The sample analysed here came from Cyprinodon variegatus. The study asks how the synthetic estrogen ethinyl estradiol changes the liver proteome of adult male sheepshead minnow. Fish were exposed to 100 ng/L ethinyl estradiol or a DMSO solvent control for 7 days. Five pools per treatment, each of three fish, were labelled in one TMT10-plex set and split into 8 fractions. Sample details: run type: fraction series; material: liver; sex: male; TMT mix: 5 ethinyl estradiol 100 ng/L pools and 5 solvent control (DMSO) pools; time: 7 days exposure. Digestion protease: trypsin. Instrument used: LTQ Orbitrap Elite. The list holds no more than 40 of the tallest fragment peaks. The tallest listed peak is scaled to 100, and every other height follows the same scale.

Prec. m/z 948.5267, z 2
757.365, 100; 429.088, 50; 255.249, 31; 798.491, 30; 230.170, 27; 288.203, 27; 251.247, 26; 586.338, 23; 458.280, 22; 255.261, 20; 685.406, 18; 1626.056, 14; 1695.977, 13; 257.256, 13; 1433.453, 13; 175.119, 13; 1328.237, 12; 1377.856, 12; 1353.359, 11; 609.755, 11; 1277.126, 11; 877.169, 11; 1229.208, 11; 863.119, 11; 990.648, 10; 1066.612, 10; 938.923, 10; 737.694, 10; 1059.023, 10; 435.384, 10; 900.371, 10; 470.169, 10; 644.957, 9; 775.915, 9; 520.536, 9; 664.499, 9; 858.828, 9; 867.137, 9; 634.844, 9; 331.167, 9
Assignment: (tmt)-LDQVLILDPPC(cam)DLR
Conf.: 99%
Next best: none close
Modified residues: a TMT 6/10/11-plex tag on the N-terminus and carbamidomethylation on C11 | Elemental formula: C81[13C]4H143N20[15N]O25S | Calculated monoisotopic mass: 1895.0389 Da | Mass error: -0.0 ppm | Explained intensity: 40% | Cleavages seen: 7 of 13 | Protein's organism: Cyprinodon variegatus | Neutral mass: 1895.039 Da
Fragment assignments: y1 = 175.119; y2 = 288.203; y6 = 757.365; b2 = 458.280; b3 = 586.338; b4 = 685.406; b5 = 798.491; DPPC(cam) internal = 470.169; whole tag = 230.170